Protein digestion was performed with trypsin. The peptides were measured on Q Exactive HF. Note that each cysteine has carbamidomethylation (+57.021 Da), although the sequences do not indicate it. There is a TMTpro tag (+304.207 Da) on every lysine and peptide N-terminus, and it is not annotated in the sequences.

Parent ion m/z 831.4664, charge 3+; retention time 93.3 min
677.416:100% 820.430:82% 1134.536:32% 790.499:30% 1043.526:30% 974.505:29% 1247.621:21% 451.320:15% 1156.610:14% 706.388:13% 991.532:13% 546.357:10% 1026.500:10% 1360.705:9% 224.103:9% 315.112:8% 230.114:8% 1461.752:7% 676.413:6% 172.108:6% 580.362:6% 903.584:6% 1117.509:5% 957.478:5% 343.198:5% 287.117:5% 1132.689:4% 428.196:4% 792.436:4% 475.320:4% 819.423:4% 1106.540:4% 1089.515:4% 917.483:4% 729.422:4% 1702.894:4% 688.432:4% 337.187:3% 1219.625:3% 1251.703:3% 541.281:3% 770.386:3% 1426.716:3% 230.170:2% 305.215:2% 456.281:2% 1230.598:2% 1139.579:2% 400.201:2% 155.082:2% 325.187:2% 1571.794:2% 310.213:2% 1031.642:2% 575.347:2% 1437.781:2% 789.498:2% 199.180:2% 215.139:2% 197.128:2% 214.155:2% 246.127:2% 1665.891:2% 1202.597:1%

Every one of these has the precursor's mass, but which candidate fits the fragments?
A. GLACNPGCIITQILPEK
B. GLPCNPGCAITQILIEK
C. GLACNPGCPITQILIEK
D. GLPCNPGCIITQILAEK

A
Series b and y, matched ions: 18 for A, 3 for B, 9 for C and 3 for D.

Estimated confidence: 0.99
Fragment matches: {"int PG": 155.082, "int IT-H2O": 197.128, "int IT": 215.139, "int TQ": 230.114, "tag ion": 305.215, "int PGC": 315.112, "int ITQ-H2O": 325.187, "int ITQ": 343.198, "int PGCI": 428.196, "y1": 451.320, "int IITQ": 456.281, "b2": 475.320, "int PGCII": 541.281, "b3": 546.357, "y2": 580.362, "y3": 677.416, "b4": 706.388, "y4": 790.499, "a5": 792.436, "b5": 820.430, "y5": 903.584, "b6": 917.483, "b7-NH3": 957.478, "b7": 974.505, "y6": 1031.642, "a8": 1106.540, "b8-NH3": 1117.509, "y7": 1132.689, "b8": 1134.536, "a9": 1219.625, "b9-NH3": 1230.598, "b9": 1247.621, "b10": 1360.705, "b11": 1461.752, "b12-H2O": 1571.794, "b13": 1702.894}